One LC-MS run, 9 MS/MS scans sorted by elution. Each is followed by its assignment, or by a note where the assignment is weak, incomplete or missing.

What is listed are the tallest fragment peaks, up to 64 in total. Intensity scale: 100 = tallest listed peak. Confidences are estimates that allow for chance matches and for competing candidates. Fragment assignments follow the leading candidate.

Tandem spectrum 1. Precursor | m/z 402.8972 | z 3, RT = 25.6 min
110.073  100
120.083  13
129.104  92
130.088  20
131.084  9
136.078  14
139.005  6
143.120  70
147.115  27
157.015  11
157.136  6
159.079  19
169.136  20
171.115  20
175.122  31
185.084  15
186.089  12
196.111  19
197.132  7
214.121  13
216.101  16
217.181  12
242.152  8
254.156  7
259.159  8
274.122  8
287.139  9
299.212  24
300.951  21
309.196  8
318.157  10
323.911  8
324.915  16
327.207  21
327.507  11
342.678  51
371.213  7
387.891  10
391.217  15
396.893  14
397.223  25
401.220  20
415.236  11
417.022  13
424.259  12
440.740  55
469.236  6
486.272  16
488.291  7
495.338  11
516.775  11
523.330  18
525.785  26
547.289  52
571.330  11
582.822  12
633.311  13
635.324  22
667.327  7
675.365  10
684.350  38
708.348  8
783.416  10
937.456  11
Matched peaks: 110.073: H immonium; 129.104: a1; 130.088: y1-NH3; 143.120: GL-CO internal; 147.115: y1; 169.136: PV-CO internal; 171.115: GL internal; 186.089: GQ internal; 196.111: b2-H2O; 197.132: PV internal; 214.121: b2; 216.101: NT internal; 299.212: a3; 309.196: b3-H2O; 327.207: b3; 342.678: y6^2; 396.893: parent-H2O^3; 397.223: parent-NH3^3; 424.259: b4; 440.740: y8^2; 523.330: b5; 547.289: y5; 667.327: y6-NH3; 684.350: y6; 783.416: y7
Proposed peptide: (fo)-KGLPVHGQNTK (fair); alternatively K(fo)GLPVHGQNTK (speculative)
Localization is not certain.
Precursor neutral mass: 1205.670 Da

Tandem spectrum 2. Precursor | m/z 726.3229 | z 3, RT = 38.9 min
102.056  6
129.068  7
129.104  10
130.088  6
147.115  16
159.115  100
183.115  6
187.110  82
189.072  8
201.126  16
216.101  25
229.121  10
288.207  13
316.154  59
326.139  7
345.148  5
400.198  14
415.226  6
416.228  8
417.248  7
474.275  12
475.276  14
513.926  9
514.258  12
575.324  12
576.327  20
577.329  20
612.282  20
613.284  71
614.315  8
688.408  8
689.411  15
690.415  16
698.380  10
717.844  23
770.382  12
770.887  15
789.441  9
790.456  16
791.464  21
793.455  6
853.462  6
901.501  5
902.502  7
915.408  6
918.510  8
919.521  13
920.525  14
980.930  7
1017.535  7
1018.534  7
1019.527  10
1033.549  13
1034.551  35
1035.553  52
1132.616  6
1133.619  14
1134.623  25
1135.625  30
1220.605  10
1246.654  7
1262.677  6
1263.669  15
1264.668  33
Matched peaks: 102.056: E immonium; 130.088: y1-NH3; 147.115: y1; 216.101: b2; 915.408: y16^2; 980.930: y17^2
Proposed peptide: TNMDEFAM(ox)GGSTETSYYKK with an M+1 precursor (speculative)
Precursor neutral mass: 2175.947 Da (M+1 peak)

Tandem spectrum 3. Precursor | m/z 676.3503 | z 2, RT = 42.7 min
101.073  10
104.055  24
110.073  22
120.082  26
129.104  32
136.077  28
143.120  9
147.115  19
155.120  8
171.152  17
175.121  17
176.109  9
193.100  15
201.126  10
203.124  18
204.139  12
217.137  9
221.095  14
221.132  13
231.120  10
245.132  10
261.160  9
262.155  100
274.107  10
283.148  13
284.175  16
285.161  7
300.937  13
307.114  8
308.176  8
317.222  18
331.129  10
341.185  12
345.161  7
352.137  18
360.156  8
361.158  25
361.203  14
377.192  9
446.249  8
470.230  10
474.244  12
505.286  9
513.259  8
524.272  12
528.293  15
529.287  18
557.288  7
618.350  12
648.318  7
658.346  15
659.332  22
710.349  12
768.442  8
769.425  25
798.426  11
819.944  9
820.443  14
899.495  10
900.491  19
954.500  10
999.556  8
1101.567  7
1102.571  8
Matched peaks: 104.055: M immonium; 110.073: H immonium; 129.104: y1-H2O; 136.077: Y immonium; 147.115: y1; 193.100: a2; 221.095: b2; 284.175: y2; 352.137: b3; 768.442: y7; 899.495: y8; 900.491: y8 13C
Proposed peptide: GYMVMNSIAVHK with an M+2 precursor (good)
Mods: none
Calculated monoisotopic mass: 1348.6632 Da
Share of listed intensity explained: 24%
Bond coverage: 6 of 11
Precursor neutral mass: 1350.686 Da (M+2 peak)

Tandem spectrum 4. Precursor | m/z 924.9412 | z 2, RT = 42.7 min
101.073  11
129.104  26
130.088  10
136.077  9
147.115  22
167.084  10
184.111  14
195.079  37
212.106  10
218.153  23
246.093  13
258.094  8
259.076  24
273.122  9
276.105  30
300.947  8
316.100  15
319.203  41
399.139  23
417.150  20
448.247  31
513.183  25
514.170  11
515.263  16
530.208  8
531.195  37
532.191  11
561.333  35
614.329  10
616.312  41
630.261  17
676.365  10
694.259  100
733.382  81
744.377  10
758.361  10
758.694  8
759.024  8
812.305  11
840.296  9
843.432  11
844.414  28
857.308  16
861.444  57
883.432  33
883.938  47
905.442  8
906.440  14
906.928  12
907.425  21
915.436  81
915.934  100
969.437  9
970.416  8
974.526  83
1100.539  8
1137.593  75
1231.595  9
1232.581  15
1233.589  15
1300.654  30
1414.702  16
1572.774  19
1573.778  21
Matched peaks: 101.073: a1; 129.104: y1-H2O; 130.088: y1-NH3; 136.077: Y immonium; 147.115: y1; 212.106: b2-CH4SO; 218.153: y2; 258.094: b2-H2O; 259.076: b2-NH3; 273.122: GTN internal; 276.105: b2; 316.100: b3-NH3; 319.203: y3; 417.150: b4-NH3; 448.247: y4; 530.208: b5-H2O; 531.195: b5-NH3; 561.333: y5; 676.365: y6; 694.259: b6-NH3; 733.382: y7; 843.432: y8-H2O; 844.414: y8-NH3; 861.444: y8; 915.436: parent-H2O^2; 915.934: parent-NH3^2; 970.416: b8-NH3; 974.526: y9; 1137.593: y10; 1300.654: y11; 1414.702: y12; 1572.774: y14; 1573.778: y14 13C
Proposed peptide: QM(ox)GTNYYLQGDIETAK with an M+1 precursor (firm)
Mods: oxidation on M2
Calculated monoisotopic mass: 1846.8407 Da
Share of listed intensity explained: 69%
Bond coverage: 13 of 15
Precursor neutral mass: 1847.868 Da (M+1 peak)

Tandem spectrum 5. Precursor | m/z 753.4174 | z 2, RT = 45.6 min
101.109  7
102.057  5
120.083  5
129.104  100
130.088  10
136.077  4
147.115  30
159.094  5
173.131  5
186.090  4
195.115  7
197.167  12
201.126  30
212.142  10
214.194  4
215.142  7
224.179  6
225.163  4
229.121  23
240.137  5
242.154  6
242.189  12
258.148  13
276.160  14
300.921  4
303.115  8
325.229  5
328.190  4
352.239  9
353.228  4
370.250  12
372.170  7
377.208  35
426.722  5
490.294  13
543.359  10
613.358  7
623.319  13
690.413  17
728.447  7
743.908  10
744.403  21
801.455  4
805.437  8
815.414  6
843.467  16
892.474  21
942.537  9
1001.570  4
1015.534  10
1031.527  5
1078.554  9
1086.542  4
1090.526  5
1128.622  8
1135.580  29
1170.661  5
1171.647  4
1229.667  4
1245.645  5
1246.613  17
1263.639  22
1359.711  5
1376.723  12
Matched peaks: 101.109: a1; 102.057: E immonium; 129.104: y1-H2O; 130.088: y1-NH3; 147.115: y1; 159.094: W immonium; 173.131: SL-CO internal; 186.090: QG internal; 201.126: SL internal; 214.194: a2; 215.142: LT internal; 224.179: b2-H2O; 225.163: b2-NH3; 242.154: IQ internal; 242.189: b2; 258.148: y2-H2O; 276.160: y2; 352.239: b3-H2O; 370.250: b3; 372.170: QGW internal; 377.208: y3; 490.294: y4; 613.358: b5; 623.319: y11-H2O^2; 690.413: y6; 743.908: parent-H2O^2; 744.403: parent-NH3^2; 805.437: y7; 815.414: b7; 892.474: y8; 1015.534: b9; 1078.554: y9; 1128.622: b10; 1135.580: y10; 1229.667: b11; 1246.613: y11-NH3; 1263.639: y11; 1376.723: y12
Proposed peptide: KIQGWSDSLLTEK with an M+1 precursor (firm)
Mods: none
Calculated monoisotopic mass: 1503.7933 Da
Share of listed intensity explained: 76%
Bond coverage: 11 of 12
Precursor neutral mass: 1504.820 Da (M+1 peak)

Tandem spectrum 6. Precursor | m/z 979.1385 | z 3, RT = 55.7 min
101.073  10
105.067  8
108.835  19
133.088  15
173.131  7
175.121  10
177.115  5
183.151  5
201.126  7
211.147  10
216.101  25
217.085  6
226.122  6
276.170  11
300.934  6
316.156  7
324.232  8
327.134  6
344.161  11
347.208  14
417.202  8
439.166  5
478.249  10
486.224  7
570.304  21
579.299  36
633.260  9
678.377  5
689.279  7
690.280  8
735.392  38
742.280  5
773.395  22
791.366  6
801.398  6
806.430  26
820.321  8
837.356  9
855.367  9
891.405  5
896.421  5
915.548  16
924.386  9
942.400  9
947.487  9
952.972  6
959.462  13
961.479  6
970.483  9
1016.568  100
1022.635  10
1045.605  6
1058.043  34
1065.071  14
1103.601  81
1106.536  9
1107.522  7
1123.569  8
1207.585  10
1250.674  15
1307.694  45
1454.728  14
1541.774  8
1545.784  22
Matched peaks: 101.073: Q immonium; 175.121: y1; 216.101: b2; 276.170: y2; 324.232: PII internal; 327.134: b3-NH3; 344.161: b3; 570.304: PIIMD internal; 689.279: b6; 690.280: b6 13C; 773.395: y14^2; 801.398: y7; 820.321: b7; 952.972: y17^2; 959.462: y9; 1058.043: y19^2; 1106.536: y10; 1123.569: y20^2; 1207.585: y11; 1545.784: y14
Proposed peptide: SQQSEEMPIIMDPQLTFGTGTHETTR with an M+1 precursor (firm)
Mods: none
Calculated monoisotopic mass: 2933.3535 Da
Share of listed intensity explained: 28%
Bond coverage: 12 of 25
Precursor neutral mass: 2934.394 Da (M+1 peak)

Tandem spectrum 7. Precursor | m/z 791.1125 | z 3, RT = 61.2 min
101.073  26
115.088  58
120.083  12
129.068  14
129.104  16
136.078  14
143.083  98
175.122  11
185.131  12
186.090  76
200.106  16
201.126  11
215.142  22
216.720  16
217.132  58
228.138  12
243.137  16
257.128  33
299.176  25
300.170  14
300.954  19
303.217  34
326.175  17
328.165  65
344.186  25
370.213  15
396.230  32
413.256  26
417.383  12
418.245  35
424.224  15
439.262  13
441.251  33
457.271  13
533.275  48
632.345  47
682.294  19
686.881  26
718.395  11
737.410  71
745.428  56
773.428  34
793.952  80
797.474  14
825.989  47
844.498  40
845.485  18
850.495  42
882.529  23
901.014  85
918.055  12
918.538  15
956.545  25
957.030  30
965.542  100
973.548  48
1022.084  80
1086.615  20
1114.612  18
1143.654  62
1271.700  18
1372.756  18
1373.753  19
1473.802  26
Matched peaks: 101.073: Q immonium; 129.104: y1-H2O; 228.138: b3; 299.176: QGL internal; 303.217: y2; 418.245: y3; 533.275: y4; 632.345: y5; 686.881: y12^2; 737.410: y13^2; 745.428: y6; 793.952: y14^2; 844.498: y7; 850.495: y15^2; 973.548: y8; 1086.615: y9; 1143.654: y10; 1271.700: y11; 1372.756: y12; 1373.753: y12 13C; 1473.802: y13
Proposed peptide: VAGQ(deam)LEALLTTQGLEVLVDDRK with an M+2 precursor (fair); alternatively VAGQLEALLTTQGLEVLVDDRK with an M+3 precursor (speculative)
The 1 Da shift has two readings: isotope or deamidation.
Precursor neutral mass: 2370.316 Da (M+2 peak)

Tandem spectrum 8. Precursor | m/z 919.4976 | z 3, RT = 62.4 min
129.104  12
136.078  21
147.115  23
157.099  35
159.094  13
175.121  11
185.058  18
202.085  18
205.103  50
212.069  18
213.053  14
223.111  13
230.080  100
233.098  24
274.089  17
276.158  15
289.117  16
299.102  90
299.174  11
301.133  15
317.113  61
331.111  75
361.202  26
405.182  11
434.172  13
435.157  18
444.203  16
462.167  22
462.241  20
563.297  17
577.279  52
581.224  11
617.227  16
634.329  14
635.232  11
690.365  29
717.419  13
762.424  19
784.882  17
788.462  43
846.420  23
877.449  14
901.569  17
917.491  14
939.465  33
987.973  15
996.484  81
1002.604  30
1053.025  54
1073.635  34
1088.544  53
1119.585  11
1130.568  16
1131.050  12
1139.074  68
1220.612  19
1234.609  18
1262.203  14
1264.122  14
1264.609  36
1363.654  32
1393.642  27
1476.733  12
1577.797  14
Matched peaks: 129.104: y1-H2O; 147.115: y1; 205.103: a2; 233.098: b2; 434.172: b5; 717.419: y6; 784.882: b16^2; 788.462: y7; 1002.604: y9; 1073.635: y10
Proposed peptide: TMGSGITIAHAANLDDIATIAQSELLK with an M+2 precursor (good)
Mods: none
Calculated monoisotopic mass: 2753.4269 Da
Share of listed intensity explained: 15%
Bond coverage: 8 of 26
Precursor neutral mass: 2755.471 Da (M+2 peak)

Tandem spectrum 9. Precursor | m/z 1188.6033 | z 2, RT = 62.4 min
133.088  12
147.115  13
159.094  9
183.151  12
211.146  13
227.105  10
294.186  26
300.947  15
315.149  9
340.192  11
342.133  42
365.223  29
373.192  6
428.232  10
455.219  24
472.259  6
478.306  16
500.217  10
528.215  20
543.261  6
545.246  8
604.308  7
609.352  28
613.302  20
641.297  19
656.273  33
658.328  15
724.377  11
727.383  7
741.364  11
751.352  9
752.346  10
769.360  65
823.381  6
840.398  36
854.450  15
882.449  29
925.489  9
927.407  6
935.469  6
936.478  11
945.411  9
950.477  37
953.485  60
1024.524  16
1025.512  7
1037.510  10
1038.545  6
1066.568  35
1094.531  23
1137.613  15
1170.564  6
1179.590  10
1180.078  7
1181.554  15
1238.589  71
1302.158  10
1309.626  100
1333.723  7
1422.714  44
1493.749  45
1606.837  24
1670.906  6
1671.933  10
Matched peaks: 147.115: y1; 159.094: W immonium; 183.151: a2; 211.146: b2; 227.105: PE internal; 294.186: y2; 315.149: WQ internal; 340.192: b3; 342.133: PED internal; 365.223: y3; 428.232: WQL internal; 455.219: b4; 478.306: y4; 528.215: PEDW internal; 543.261: DWQL internal; 609.352: y5; 613.302: a5; 641.297: b5; 656.273: PEDWQ internal; 724.377: y6; 741.364: a6; 751.352: b6-H2O; 769.360: b6; 854.450: a7; 882.449: b7; 925.489: a8; 935.469: b8-H2O; 936.478: b8-H2O 13C; 950.477: y8; 953.485: b8; 1037.510: y9; 1066.568: b9; 1094.531: y10; 1137.613: b10; 1179.590: parent-NH3^2; 1181.554: y11; 1238.589: y12; 1309.626: y13; 1422.714: y14; 1493.749: y15; 1606.837: y16
Proposed peptide: LPEDWQLAIAGSGSPEDMLAFK with an M+1 precursor (firm)
Mods: none
Calculated monoisotopic mass: 2374.1515 Da
Share of listed intensity explained: 81%
Bond coverage: 19 of 21
Precursor neutral mass: 2375.192 Da (M+1 peak)

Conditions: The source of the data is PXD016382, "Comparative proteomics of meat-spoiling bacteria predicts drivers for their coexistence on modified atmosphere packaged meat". Sample conditions: material: bacterial cells; medium: meat simulation medium; time: exponential growth phase. Digestion was done with trypsin. Measured on Q Exactive HF-X (HCD).